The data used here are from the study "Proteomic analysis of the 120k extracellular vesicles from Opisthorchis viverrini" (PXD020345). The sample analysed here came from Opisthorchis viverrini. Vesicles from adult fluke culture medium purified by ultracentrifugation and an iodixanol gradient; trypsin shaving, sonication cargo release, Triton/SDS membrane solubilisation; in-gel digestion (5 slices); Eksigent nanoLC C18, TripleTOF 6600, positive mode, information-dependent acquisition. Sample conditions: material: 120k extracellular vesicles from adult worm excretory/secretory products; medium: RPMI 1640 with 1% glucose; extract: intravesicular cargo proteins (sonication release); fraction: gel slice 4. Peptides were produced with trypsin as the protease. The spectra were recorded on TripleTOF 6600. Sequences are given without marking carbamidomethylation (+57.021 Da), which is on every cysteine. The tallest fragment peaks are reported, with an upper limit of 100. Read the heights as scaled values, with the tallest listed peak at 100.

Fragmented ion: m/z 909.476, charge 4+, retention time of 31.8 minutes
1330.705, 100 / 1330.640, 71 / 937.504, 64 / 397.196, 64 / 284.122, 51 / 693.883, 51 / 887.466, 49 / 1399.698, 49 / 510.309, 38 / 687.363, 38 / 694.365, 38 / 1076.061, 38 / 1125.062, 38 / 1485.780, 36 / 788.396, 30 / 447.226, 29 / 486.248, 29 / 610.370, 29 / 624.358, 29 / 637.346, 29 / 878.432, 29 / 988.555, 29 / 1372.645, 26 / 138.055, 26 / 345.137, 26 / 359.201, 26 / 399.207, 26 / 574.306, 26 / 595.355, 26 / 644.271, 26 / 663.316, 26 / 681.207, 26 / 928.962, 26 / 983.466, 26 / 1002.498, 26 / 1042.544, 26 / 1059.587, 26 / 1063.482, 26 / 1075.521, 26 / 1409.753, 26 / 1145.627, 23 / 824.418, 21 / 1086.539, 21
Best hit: LPGELVVEPSHDLVFEGPFNKPSSATVTLTNPSR (90%)
Elemental formula: C163H256N42O52 | Bonds covered: 15 of 33 | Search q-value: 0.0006 | Precursor neutral mass: 3633.875 Da
Peaks accounted for: {"359.201": "y3", "574.306": "y5", "687.363": "y6", "788.396": "y7", "887.466": "y8", "988.555": "y9", "1059.587": "y10", "1330.705": "y13", "937.504": "y18++", "1075.521": "y20++", "1125.062": "y21++", "1399.698": "y26++", "1042.544": "y29+++", "397.196": "b4", "510.309": "b5", "637.346": "b12++", "693.883": "b13++", "1485.780": "b14", "486.248": "y9-NH3++", "928.962": "y18-NH3++", "284.122": "int. PGE"}